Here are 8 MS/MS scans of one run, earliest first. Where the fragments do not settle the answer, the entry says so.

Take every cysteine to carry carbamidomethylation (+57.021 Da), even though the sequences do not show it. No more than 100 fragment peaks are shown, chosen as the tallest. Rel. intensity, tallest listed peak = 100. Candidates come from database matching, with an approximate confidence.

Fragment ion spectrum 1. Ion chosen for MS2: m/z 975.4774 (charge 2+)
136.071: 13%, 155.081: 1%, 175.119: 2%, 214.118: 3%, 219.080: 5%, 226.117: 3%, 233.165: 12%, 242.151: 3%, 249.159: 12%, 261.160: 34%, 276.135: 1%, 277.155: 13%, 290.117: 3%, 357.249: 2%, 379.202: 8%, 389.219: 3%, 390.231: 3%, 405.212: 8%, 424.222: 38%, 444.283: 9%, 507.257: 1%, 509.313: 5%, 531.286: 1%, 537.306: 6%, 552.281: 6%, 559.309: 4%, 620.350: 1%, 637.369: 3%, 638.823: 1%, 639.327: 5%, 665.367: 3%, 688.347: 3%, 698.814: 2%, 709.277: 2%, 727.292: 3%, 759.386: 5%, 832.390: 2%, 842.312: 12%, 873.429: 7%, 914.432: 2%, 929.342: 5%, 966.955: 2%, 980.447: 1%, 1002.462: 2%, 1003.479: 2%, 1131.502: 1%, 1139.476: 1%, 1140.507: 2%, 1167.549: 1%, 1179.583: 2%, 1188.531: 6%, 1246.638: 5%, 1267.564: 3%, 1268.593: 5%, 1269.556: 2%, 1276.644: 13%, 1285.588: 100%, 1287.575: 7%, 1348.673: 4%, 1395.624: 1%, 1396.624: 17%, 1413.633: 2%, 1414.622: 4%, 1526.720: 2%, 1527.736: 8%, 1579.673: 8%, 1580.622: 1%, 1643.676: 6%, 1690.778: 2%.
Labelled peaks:
y3 357.25
y4 444.28
y5 559.31
y6 688.35
y7 759.39
y8 873.43
y9 1002.46
y10 1131.50
y11 1188.53
y12 1285.59
y13 1413.63
y14 1526.72
b2 261.16
b3 424.22
b4 537.31
b5 665.37
b15 1690.78
y12-H2O 1267.56
y13-H2O 1395.62
y13-NH3 1396.62
y13-NH3²⁺ 698.81
a2 233.17
a4 509.31
a5 637.37
precursor-NH3²⁺ 966.96
internal PG 155.08
internal QP 226.12
internal LQ 242.15
internal LY-CO 249.16
internal LY 277.16
internal YLQ 405.21
Best hit: FLYLQPGEENAEDSPIK (0.99)
Elemental formula: C88H132N20O30
Calculated monoisotopic mass: 1948.9418 Da
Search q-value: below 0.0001
Neutral mass: 1948.940 Da
Apparently also in the isolation window: ESDTGLAPPHLWDVAADR [z=2] - y1 175.12, y5 531.29, y7 832.39, y10 1179.58, y11 1276.64

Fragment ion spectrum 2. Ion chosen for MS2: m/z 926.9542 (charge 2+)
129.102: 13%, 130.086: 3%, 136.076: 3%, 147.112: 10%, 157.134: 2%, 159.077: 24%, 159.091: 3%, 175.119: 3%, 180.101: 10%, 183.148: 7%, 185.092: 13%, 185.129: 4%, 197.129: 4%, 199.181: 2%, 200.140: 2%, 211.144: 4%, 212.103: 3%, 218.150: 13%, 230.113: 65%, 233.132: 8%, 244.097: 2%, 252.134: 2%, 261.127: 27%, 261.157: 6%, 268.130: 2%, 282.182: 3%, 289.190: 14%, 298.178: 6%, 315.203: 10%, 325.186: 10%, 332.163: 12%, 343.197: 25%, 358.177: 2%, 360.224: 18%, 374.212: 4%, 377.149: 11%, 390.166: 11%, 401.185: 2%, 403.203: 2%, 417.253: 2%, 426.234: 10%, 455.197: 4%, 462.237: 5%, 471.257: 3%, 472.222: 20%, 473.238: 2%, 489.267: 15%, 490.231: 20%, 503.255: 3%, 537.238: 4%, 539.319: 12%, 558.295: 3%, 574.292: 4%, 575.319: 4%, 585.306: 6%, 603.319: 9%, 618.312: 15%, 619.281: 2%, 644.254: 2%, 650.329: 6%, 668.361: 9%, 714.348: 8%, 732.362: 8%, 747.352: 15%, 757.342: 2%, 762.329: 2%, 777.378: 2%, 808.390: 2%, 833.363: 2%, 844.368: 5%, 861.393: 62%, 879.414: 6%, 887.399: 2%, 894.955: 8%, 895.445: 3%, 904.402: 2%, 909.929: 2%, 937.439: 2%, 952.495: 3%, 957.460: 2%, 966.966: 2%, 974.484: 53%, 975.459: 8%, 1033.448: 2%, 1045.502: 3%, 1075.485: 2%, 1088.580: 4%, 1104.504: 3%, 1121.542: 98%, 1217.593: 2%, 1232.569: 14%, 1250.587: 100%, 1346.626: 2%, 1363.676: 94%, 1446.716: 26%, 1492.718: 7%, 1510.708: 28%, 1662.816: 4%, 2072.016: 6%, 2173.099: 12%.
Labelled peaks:
y1 147.11
y2 218.15
y3 289.19
y4 360.22
y5 489.27
y6 618.31
y7 747.35
y8 861.39
y9 974.48
y10 1121.54
y11 1250.59
y12 1363.68
y13 1510.71
b2 159.08
b3 230.11
b4 343.20
b5 490.23
b6 603.32
b7 732.36
y1-H2O 129.10
y1-NH3 130.09
y2-H2O 200.14
y5-H2O 471.26
y8-NH3 844.37
y9-NH3 957.46
y11-H2O 1232.57
y13-CH4SO 1446.72
y13-H2O 1492.72
b3-H2O 212.10
b4-H2O 325.19
b5-CH4SO 426.23
b5-H2O 472.22
b6-CH4SO 539.32
b6-H2O 585.31
b7-CH4SO 668.36
b7-H2O 714.35
b11-H2O 1217.59
b12-H2O 1346.63
a4 315.20
a5 462.24
a6 575.32
precursor-CH4SO²⁺ 894.96
internal AL-CO 157.13
internal AL 185.13
internal LM[+15.9949]-CO 233.13
internal LM[+15.9949] 261.13
internal ALM[+15.9949] 332.16
internal LM[+15.9949]L 374.21
internal M[+15.9949]LE 390.17
internal AALM[+15.9949] 403.20
internal LM[+15.9949]LE 503.26
internal M[+15.9949]LEF 537.24
Best hit: SAALM[+15.9949]LEFLNEEEAAAK (0.99)
Elemental formula: C80H129N19O29S
Calculated monoisotopic mass: 1851.8924 Da
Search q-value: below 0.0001
Neutral mass: 1851.894 Da

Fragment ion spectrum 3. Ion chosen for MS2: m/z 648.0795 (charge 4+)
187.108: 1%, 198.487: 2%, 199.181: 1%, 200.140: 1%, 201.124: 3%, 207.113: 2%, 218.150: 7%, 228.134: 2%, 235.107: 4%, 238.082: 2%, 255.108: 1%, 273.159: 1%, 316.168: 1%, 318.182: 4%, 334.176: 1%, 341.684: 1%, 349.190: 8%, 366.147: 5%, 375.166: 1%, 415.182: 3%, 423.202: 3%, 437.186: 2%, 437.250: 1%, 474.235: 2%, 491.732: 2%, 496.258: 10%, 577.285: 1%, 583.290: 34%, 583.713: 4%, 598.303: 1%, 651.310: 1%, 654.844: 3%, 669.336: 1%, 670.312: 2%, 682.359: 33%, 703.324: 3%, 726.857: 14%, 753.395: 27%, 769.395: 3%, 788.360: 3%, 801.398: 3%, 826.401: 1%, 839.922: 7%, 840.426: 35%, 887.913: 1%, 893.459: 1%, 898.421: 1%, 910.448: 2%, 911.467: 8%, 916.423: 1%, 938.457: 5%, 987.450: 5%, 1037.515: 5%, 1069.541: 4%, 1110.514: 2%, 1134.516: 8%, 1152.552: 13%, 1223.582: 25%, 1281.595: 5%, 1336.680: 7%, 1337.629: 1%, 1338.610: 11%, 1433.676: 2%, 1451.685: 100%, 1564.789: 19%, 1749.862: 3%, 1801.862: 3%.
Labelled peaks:
y2 218.15
y3 349.19
y4 496.26
y5 583.29
y6 682.36
y6²⁺ 341.68
y7 753.40
y8 840.43
y9 911.47
b3 318.18
b7 801.40
b8 938.46
b9 1037.52
b10 1152.55
b11 1223.58
b12 1336.68
b13 1451.69
b14 1564.79
b15²⁺ 839.92
b16 1749.86
y2-H2O 200.14
y2-NH3 201.12
y9-H2O 893.46
b13-H2O 1433.68
b17-NH3²⁺ 910.45
internal VS 187.11
internal SF-CO 207.11
internal LN 228.13
internal SF 235.11
internal VSF-H2O 316.17
internal VSF 334.18
internal SFM 366.15
internal DALD 415.18
internal GFFA 423.20
internal SFMA 437.19
Best hit: IGFFAQHHVDALDLNASAVSFMAK (0.99)
Elemental formula: C118H177N31O33S
Calculated monoisotopic mass: 2588.2846 Da
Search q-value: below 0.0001
Neutral mass: 2588.289 Da

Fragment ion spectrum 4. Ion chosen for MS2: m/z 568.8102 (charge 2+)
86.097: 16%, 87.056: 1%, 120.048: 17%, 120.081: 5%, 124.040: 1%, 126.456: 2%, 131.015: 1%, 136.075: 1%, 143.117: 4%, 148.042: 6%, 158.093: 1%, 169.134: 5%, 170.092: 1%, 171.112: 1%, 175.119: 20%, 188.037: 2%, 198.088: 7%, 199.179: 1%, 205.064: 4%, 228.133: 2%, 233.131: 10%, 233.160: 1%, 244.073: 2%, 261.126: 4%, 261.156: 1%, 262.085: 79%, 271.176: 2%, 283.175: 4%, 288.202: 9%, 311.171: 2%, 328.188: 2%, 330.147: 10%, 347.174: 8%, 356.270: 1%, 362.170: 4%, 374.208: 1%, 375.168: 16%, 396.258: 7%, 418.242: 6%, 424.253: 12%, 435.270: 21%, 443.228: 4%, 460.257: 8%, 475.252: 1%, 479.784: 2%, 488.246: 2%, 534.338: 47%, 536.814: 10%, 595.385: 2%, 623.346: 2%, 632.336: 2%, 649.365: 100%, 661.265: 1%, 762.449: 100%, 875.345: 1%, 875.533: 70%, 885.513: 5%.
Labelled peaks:
y1 175.12
y2 288.20
y3 435.27
y4 534.34
y5 649.37
y6 762.45
y7 875.53
b3 262.09
b4 375.17
y1-NH3 158.09
y2-NH3 271.18
y3-NH3 418.24
y5-NH3 632.34
b3-CH4SO 198.09
b3-H2O 244.07
b4-CH4SO 311.17
b5-CH4SO 424.25
a2 87.06
a4 347.17
internal GM[+15.9949] 205.06
internal M[+15.9949]L-CO 233.13
internal M[+15.9949]L 261.13
internal LDV 328.19
internal DVF 362.17
internal M[+15.9949]LL 374.21
internal LDVF 475.25
imm L/I 86.10
imm F 120.08
Best hit: GGM[+15.9949]LLDVFLR (0.99)
Elemental formula: C51H85N13O14S
Calculated monoisotopic mass: 1135.6060 Da
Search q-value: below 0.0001
Neutral mass: 1135.606 Da

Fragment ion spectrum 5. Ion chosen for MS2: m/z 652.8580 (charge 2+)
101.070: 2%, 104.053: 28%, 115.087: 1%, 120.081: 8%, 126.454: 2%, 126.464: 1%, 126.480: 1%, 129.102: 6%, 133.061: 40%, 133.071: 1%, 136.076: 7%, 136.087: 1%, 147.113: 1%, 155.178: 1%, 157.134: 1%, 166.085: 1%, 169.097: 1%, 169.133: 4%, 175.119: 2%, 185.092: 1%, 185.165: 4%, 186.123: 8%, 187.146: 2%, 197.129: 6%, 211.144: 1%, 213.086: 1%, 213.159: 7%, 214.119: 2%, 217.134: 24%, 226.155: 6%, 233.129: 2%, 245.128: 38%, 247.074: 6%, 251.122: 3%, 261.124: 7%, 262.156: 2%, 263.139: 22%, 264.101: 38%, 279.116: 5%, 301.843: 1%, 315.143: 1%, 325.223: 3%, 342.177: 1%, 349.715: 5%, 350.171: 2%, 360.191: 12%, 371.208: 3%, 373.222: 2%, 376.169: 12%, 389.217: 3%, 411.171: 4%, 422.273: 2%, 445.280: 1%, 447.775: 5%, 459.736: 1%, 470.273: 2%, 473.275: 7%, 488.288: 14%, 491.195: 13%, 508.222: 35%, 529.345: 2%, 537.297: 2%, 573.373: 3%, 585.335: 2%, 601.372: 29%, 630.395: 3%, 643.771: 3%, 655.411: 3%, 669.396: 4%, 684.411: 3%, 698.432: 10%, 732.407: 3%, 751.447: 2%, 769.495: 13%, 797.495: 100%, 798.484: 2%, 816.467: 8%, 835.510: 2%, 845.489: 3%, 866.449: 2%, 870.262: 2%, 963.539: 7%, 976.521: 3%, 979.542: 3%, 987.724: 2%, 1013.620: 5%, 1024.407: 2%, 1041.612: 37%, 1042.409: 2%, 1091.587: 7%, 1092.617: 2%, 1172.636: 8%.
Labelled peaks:
y1 175.12
y5 529.35
y6 630.40
y7 816.47
y8 963.54
y9 1091.59
b2 214.12
b3 342.18
y8-H2O²⁺ 473.28
y9-H2O²⁺ 537.30
y10-H2O 1172.64
a2 186.12
imm Q 101.07
imm F 120.08
Best hit: NVQFWTAGLLR (0.90)
Elemental formula: C61H93N17O15
Calculated monoisotopic mass: 1303.7037 Da
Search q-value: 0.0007
Neutral mass: 1303.701 Da

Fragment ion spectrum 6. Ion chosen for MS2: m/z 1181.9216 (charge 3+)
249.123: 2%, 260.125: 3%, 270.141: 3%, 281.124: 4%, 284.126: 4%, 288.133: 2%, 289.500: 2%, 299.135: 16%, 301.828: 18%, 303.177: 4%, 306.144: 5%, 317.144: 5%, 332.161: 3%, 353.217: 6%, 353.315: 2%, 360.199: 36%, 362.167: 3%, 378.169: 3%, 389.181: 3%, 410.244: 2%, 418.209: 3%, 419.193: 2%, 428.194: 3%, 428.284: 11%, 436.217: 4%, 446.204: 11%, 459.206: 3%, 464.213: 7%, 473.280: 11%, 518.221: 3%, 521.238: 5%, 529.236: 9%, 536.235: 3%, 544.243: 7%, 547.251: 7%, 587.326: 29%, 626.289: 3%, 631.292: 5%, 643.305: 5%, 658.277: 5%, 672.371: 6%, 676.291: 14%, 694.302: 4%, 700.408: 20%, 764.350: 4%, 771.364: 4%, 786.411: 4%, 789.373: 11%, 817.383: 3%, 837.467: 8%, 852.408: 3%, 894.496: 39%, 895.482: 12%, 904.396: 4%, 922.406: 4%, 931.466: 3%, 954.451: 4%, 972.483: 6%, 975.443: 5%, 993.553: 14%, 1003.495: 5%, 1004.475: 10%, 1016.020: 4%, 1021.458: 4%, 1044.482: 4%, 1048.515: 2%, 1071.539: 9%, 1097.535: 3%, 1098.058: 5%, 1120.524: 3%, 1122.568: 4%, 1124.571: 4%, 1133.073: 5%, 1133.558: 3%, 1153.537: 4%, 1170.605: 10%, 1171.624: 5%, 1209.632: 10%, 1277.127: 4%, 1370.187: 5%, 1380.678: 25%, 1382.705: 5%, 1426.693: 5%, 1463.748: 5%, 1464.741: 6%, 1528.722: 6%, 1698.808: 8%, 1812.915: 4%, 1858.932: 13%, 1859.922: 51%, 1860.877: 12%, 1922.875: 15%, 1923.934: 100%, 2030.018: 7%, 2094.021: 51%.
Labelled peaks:
y3 303.18
y4 360.20
y5 473.28
y6 587.33
y7 700.41
y8 837.47
y9 894.50
y10 993.55
y12 1209.63
y14 1380.68
y19 1923.93
y21 2094.02
b3 260.13
b4 317.14
b5 464.21
b7 694.30
b9 922.41
y19-CH4SO 1859.92
b4-H2O 299.14
b5-H2O 446.20
b6-H2O 547.25
b7-H2O 676.29
b8-H2O 789.37
b9-H2O 904.40
b10-H2O 975.44
a5 436.22
internal FT 249.12
internal TGF-H2O 288.13
internal TGF 306.14
internal TELD 459.21
internal PEGLM[+15.9949] 544.24
Best hit: SATGFTELDASSLAVGLPEGLM[+15.9949]GNSEVGHLNIGAGR (0.90)
Elemental formula: C150H243N43O54S
Calculated monoisotopic mass: 3542.7311 Da
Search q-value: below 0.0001
Neutral mass: 3542.743 Da

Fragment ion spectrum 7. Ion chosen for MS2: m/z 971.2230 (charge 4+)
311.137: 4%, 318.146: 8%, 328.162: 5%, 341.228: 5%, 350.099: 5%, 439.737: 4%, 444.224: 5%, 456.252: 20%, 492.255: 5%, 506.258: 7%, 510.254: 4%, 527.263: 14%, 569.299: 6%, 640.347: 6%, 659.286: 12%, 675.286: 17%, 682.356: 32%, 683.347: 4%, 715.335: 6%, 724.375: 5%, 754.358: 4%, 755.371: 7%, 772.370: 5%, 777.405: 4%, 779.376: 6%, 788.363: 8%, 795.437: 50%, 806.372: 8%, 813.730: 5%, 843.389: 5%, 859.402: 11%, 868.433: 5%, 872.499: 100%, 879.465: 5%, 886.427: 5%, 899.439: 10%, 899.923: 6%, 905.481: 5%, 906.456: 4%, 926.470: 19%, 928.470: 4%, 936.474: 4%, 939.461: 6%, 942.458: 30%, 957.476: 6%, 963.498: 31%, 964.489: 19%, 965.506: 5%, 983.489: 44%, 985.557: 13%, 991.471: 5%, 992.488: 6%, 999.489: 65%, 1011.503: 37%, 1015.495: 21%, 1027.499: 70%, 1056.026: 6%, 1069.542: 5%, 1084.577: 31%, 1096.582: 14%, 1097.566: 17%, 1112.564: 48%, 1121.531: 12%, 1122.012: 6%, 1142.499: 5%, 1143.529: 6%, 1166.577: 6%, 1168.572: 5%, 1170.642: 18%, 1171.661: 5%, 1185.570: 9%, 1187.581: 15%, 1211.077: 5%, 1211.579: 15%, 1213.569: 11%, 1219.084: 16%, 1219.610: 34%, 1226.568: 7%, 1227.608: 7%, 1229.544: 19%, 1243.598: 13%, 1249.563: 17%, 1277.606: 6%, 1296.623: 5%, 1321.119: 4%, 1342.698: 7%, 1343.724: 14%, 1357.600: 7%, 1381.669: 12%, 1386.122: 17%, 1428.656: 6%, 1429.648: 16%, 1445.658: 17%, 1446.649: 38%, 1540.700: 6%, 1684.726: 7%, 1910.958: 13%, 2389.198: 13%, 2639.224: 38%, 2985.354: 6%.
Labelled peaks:
y5 675.29
y6 788.36
y7 859.40
y9 1027.50
y10 1142.50
y11 1229.54
y12 1357.60
y13 1428.66
y16²⁺ 899.44
y17 1910.96
y18²⁺ 991.47
y22²⁺ 1219.08
y24 2639.22
b3 341.23
b4 456.25
b6 682.36
b7 795.44
b8 926.47
b9 983.49
b9²⁺ 492.26
b10 1096.58
b11 1243.60
b13 1445.66
b22²⁺ 1227.61
b33³⁺ 1187.58
y9-CH4SO 963.50
b9-H2O 965.51
b11-NH3 1226.57
b13-CH4SO 1381.67
internal GIM[+15.9949] 318.15
internal QQA 328.16
internal M[+15.9949]SD 350.10
internal MQAI 444.22
internal PVMQA 527.26
internal PVMQAI 640.35
Best hit: LARDPEIMGIM[+15.9949]SDPVMQAILQQAQSDPAALSEHM[+15.9949]R (0.75) or LARDPEIM[+15.9949]GIMSDPVMQAILQQAQSDPAALSEHM[+15.9949]R (0.20)
The site of the modification is ambiguous.
Neutral mass: 3880.863 Da

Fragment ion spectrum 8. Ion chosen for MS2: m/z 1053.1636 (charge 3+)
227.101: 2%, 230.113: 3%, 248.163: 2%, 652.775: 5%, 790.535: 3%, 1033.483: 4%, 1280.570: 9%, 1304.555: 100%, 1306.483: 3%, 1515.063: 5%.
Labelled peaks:
y2 248.16
y11 1304.56
y11²⁺ 652.78
b3 230.11
b13 1280.57
internal PE 227.10
Best hit: ASAILFAM[+15.9949]EGADSLIAYLPEEEEDAQETK (0.60)
Neutral mass: 3156.469 Da

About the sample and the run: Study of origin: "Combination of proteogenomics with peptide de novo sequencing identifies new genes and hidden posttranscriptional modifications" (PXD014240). Sample source (organism): Sordaria macrospora. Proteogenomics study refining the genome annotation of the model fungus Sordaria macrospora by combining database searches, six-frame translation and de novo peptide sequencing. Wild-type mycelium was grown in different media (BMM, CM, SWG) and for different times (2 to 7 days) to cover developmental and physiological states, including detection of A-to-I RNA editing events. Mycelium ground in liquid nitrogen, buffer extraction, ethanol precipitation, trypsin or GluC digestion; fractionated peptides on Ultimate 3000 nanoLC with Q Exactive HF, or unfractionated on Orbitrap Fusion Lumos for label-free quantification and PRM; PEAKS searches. The sample: strain: R19027 (wild type); genotype: wild type; genome: PRJNA391581; material: mycelium; time: 7 days; medium: BMM liquid medium; method: trypsin digestion, pH 8. Proteins were proteolysed with trypsin.